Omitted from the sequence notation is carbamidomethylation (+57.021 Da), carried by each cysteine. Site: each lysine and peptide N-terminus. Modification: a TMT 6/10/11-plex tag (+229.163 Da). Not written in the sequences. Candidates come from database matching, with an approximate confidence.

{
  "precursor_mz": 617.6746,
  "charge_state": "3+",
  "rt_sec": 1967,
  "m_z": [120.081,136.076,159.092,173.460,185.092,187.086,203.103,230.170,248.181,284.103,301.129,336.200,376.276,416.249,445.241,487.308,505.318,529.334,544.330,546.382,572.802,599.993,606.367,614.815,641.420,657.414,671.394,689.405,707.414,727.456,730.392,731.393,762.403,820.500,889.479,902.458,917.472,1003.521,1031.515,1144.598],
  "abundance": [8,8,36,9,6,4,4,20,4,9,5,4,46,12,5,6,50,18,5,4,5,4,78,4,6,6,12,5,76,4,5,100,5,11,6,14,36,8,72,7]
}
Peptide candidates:
1) WISDWNLTTEK - 99%
Mods: only the fixed ones
Calculated monoisotopic mass: 1849.9980 Da
Species: Homo sapiens
Measured neutral mass: 1850.002 Da
Residues whose order the peaks leave open: S3-D4
Identified fragments:
- b4+, 731.393
- y3+, 606.367
- y4+, 707.414
- b6+, 1031.515
- y2+, 505.318
- y1+, 376.276
- immonium W, 159.092
- b5+, 917.472
- tag ion, 230.170
- b2+, 529.334
- b1+, 416.249
- y5+, 820.500
- a6+, 1003.521
- b7+, 1144.598
- a5+, 889.479
- y2-H2O+, 487.308
- internal-TT-H2O, 185.092
- internal-WN, 301.129
- y4-H2O+, 689.405
- internal-TT, 203.103

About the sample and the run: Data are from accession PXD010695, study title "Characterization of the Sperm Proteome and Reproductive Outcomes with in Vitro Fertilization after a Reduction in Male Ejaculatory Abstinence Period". This sample is of Homo sapiens origin. Recorded for this sample: material: sperm from semen; clinical group: normal. Enzyme used for proteolysis: trypsin. The fragmentation method was HCD, and the measurements were made on Orbitrap Fusion.